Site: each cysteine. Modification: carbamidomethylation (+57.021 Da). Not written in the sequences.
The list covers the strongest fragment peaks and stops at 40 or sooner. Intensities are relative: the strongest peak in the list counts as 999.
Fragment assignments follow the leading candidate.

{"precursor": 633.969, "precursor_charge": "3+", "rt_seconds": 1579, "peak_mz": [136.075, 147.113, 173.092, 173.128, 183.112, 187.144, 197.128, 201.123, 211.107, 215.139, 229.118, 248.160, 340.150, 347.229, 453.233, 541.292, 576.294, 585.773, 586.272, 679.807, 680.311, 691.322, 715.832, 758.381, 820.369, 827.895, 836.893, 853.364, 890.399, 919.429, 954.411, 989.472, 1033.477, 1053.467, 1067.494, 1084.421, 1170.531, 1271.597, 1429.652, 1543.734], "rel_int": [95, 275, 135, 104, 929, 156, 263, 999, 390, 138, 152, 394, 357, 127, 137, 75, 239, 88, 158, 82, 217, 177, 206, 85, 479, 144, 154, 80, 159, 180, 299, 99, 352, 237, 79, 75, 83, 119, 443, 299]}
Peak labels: y1 +K at 147.113 | y2 +T at 248.160 | y3 +V at 347.229 | y5 +ND at 576.294 | y6 +D at 691.322 | y7 +E at 820.369 | y8 +V at 919.429 | y9 +N at 1033.477 | y10 +H at 1170.531 | y10^2 at 585.773 | y11 +T at 1271.597 | y12^2 +S at 679.807 | y13 +A at 1429.652 | b2 +EV at 229.118 | y15-NH3^2 at 827.895 | b2-H2O at 211.107 | b3-H2O at 340.150 | b4-H2O at 453.233 | a2 at 201.123
First choice: EVELASTHNVEDNDVTK [almost certain, 99%]
Modified residues: none | Formula: C78H126N22O33 | Calculated mass: 1898.8858 Da | Share of listed intensity explained: 56% | Bond coverage: 13 of 16 | Protein match: Tetratricopeptide SHNi-TPR domain-containing protein (SMACR_07816, A0A8S8ZRA2) | Species: Sordaria macrospora

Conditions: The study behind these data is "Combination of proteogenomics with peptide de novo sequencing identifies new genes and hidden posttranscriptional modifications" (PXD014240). Sample from Sordaria macrospora. Sample conditions: strain: R19027 (wild type); genotype: wild type; genome: PRJNA391581; material: mycelium; time: 7 days; medium: BMM liquid medium; method: trypsin digestion, pH 8. Protease: trypsin.